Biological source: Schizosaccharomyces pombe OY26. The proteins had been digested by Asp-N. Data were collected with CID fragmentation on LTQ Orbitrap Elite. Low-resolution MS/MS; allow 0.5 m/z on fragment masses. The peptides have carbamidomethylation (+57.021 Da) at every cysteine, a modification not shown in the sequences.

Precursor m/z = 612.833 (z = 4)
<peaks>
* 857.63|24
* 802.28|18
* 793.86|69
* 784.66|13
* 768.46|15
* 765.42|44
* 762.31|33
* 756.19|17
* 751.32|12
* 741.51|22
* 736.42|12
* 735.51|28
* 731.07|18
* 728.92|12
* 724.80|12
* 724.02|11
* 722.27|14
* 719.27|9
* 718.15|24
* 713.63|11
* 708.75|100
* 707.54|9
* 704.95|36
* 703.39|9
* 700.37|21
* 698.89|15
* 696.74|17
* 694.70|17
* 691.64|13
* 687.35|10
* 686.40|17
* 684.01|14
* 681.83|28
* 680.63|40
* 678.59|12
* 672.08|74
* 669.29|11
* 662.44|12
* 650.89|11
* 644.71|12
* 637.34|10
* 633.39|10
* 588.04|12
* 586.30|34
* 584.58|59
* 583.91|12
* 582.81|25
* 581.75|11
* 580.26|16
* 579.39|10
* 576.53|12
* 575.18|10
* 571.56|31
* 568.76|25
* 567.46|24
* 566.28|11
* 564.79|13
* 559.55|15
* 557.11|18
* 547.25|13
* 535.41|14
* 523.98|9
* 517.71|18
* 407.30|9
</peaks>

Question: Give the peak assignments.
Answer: 407.30 y3 +KIM[+15.9949], 535.41 y4 +K, 735.51 y6 +EA, 708.75 b12++, 793.86 b14++ +LG, 857.63 b15++ +K, 586.30 b5-NH3, 736.42 y6 M+1

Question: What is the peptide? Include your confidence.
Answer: DMLRSQVARQTELGKEAKKIM[+15.9949]
Probability correct: 0.99

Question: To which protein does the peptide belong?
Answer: Adenylate kinase (adk1, P33075), residues 36 to 56.

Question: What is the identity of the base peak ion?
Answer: Assignment for m/z 708.75: b12++, i.e. the first 12 residues (DMLRSQVARQTE), charge 2+.